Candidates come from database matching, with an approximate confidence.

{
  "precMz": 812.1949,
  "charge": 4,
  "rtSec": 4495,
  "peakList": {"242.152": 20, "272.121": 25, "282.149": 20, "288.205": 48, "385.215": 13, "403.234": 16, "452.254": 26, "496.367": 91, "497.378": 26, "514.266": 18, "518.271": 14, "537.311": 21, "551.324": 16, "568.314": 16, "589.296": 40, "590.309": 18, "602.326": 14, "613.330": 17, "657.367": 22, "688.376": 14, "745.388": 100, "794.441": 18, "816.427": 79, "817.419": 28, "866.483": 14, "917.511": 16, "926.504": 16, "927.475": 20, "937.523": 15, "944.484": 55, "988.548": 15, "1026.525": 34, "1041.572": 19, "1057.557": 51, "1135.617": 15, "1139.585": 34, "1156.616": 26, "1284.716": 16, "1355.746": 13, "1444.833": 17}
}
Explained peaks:
- y2 +LR, 288.205
- y3 +D, 403.234
- y5 +AD, 589.296
- y6 +V, 688.376
- y7 +G, 745.388
- y8 +A, 816.427
- y9 +Q, 944.484
- y10 +L, 1057.557
- y11 +V, 1156.616
- y12 +Q, 1284.716
- y13 +A, 1355.746
- b3 +DVG, 272.121
- b4 +L, 385.215
- b6 +EV, 613.330
- b10, 1026.525
- b11 +L, 1139.585
- y9-NH3, 927.475
- y20-H2O^2, 988.548
- internal LQ, 242.152
- internal PTAAQV, 568.314
Interpretation: DVGLEVLDNALLALQGPTAAQVLQAGVADDLR (prob. 0.99)
Mods: none
Molecular formula: C141H237N39O48
Precursor error: +6.2 ppm
Measured neutral mass: 3244.750 Da

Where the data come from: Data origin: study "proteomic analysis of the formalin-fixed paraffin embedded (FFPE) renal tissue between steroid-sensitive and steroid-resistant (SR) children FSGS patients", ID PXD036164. Sample origin: Homo sapiens. Pediatric focal segmental glomerulosclerosis patients were compared by steroid response to find proteins and pathways linked to steroid resistance. Formalin-fixed paraffin-embedded renal biopsies from steroid-sensitive and steroid-resistant patients were profiled by label-free LC-MS/MS proteomics. Experimental condition: material: kidney biopsy, formalin-fixed paraffin-embedded; clinical group: focal segmental glomerulosclerosis (children). Proteolytic enzyme: trypsin. The mass spectrometer used was Q Exactive HF, with HCD as the fragmentation method.